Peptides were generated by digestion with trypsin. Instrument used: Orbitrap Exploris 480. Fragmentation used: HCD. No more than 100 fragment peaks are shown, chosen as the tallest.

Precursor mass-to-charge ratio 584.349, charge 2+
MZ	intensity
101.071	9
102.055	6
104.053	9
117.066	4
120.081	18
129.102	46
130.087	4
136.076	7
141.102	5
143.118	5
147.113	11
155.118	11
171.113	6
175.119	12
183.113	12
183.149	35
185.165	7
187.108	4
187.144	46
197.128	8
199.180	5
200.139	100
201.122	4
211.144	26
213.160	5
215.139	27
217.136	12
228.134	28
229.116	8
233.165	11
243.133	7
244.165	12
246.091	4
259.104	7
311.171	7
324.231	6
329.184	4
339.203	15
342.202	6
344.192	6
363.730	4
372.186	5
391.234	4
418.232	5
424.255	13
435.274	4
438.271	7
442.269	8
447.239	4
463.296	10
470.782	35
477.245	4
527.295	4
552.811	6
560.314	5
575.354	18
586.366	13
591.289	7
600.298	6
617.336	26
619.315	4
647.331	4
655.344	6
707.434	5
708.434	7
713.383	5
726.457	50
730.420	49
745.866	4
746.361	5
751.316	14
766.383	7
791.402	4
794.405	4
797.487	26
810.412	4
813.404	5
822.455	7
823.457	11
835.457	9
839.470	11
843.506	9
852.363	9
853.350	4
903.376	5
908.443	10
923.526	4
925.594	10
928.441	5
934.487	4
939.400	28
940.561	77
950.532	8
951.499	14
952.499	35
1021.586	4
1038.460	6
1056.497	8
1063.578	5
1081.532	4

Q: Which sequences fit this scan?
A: NIPILGINTGR (prob. 0.90)

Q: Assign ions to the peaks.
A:
175.119,y1
560.314,y5
617.336,y6
730.420,y7
843.506,y8
940.561,y9
470.782,y9^2+
228.134,b2
438.271,b4
923.526,y9-NH3
200.139,a2
311.171,internal INT-H2O
324.231,internal IPI
329.184,internal INT
Probably mixed in: GSNLVEIVSTC(cam)NSGWK, 3+, precursor 584.28. Ions: y1 147.113, b3 259.104, b4 372.186, y4 477.245, y5 591.289, b6 600.298, b7 713.383, y6 751.316, y7 852.363, y8 939.400, y9 1038.460